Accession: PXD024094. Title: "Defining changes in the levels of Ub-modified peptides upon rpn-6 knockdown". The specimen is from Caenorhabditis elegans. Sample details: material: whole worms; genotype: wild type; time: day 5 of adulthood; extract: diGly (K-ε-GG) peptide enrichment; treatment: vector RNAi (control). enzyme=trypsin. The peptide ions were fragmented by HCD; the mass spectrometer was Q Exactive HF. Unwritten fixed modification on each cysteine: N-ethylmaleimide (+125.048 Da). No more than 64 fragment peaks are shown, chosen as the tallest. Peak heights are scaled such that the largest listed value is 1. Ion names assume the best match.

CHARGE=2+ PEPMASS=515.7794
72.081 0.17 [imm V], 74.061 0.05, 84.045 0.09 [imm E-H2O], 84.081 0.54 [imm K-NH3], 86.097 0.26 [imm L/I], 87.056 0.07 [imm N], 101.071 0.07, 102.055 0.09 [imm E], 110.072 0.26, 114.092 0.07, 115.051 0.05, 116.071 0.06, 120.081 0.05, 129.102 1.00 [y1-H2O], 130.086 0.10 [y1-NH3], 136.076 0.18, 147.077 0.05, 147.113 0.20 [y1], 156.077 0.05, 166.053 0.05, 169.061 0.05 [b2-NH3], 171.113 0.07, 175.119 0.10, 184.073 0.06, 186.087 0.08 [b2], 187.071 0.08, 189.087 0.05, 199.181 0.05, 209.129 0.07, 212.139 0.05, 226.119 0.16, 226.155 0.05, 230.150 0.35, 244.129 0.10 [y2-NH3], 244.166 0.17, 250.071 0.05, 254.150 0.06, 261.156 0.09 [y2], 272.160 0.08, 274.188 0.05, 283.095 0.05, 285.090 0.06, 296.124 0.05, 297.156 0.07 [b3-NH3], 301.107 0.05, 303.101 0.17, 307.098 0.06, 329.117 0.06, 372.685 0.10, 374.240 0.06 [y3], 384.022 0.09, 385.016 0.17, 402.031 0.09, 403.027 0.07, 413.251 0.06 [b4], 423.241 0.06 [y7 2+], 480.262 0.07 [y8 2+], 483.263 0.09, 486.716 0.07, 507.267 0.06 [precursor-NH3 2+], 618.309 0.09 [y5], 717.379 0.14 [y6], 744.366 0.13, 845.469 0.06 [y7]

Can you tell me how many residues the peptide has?
A total of 9 residues.

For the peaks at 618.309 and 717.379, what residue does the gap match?
The distance between the peaks is 99.070, which fits the residue mass of valine (V), 99.068.

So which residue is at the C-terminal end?
K, that is, lysine.

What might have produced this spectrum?
ANKVEDLNK (secure)

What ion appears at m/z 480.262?
The ion y8 2+ accounts for m/z 480.262: the last 8 residues (NKVEDLNK), charge 2+.

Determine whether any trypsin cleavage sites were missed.
The number of missed sites is 1: after K3.

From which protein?
Paramyosin (unc-15, P10567), residues 187 to 195.